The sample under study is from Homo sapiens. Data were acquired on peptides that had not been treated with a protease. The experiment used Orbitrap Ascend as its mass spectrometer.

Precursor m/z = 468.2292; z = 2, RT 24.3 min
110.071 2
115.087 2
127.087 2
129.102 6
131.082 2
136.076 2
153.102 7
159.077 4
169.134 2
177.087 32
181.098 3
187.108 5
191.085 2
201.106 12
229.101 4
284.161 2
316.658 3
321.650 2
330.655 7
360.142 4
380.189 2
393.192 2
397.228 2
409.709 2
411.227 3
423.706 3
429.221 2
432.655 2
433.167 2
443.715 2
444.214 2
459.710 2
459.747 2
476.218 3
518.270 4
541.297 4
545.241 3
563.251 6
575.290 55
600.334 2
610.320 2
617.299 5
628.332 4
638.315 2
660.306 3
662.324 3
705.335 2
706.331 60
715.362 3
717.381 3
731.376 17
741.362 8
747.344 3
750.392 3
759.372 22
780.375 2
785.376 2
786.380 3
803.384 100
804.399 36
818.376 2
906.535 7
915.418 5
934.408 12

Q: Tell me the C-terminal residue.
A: Residue: alanine (A).

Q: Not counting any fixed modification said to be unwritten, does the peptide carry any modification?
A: The answer is no.

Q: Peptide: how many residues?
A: Its length is 9 residues.

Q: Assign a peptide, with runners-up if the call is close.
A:
* MSKESPVSA - 99%

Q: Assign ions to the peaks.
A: y2 = 177.09, y7 = 717.38, b4 = 476.22, b5 = 563.25, b6 = 660.31, b6 2+ = 330.66, b7 = 759.37, b7 2+ = 380.19, b8 2+ = 423.71, y2-H2O = 159.08, b5-H2O = 545.24, b6-H2O 2+ = 321.65, b7-H2O = 741.36, a2 = 191.09, a7 = 731.38, p-NH3 2+ = 459.71, int SPV = 284.16

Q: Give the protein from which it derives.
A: Protein Hook homolog 3 (HOOK3, Q86VS8), residues 158 to 166.